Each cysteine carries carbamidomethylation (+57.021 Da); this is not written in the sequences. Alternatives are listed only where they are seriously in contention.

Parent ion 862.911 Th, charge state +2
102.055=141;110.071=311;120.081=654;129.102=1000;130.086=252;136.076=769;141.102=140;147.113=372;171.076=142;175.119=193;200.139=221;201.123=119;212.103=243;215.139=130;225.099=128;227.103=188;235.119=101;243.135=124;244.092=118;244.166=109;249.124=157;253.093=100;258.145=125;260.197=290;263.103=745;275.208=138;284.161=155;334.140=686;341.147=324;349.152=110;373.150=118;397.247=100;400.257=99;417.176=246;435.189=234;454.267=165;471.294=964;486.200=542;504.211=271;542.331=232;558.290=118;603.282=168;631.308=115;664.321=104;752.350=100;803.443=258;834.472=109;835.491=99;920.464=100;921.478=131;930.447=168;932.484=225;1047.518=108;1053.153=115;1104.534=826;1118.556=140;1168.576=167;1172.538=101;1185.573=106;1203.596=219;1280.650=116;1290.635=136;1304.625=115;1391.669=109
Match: (ac)-GYATSVGDEGGFAPNLK
Match confidence: 99%
Mods: acetylation on the N-terminus
Molecular formula: C76H113N19O27
Bonds covered: 12 of 16
Peak labels:
102.055=141 "imm. E";110.071=311 "?";120.081=654 "imm. F";129.102=1000 "y(1)-18";130.086=252 "y(1)-17";136.076=769 "imm. Y";141.102=140 "?";147.113=372 "y(1)";171.076=142 "?";175.119=193 "?";200.139=221 "?";201.123=119 "?";212.103=243 "internal-PN";215.139=130 "?";225.099=128 "?";227.103=188 "?";235.119=101 "?";243.135=124 "?";244.092=118 "internal-EGG";244.166=109 "?";249.124=157 "?";253.093=100 "?";258.145=125 "?";260.197=290 "y(2)";263.103=745 "b(2)";275.208=138 "?";284.161=155 "?";334.140=686 "b(3)";341.147=324 "?";349.152=110 "?";373.150=118 "?";397.247=100 "?";400.257=99 "?";417.176=246 "b(4)-18";435.189=234 "b(4)";454.267=165 "y(4)-17";471.294=964 "y(4)";486.200=542 "?";504.211=271 "b(5)-18";542.331=232 "y(5)";558.290=118 "?";603.282=168 "b(6)-18";631.308=115 "?";664.321=104 "?";752.350=100 "?";803.443=258 "y(8)";834.472=109 "?";835.491=99 "?";920.464=100 "?";921.478=131 "?";930.447=168 "?";932.484=225 "y(9)";1047.518=108 "y(10)";1053.153=115 "?";1104.534=826 "y(11)";1118.556=140 "?";1168.576=167 "?";1172.538=101 "?";1185.573=106 "?";1203.596=219 "y(12)";1280.650=116 "?";1290.635=136 "y(13)";1304.625=115 "?";1391.669=109 "?"

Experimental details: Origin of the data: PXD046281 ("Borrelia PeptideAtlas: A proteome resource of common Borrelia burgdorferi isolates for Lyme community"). This one is from Borreliella burgdorferi.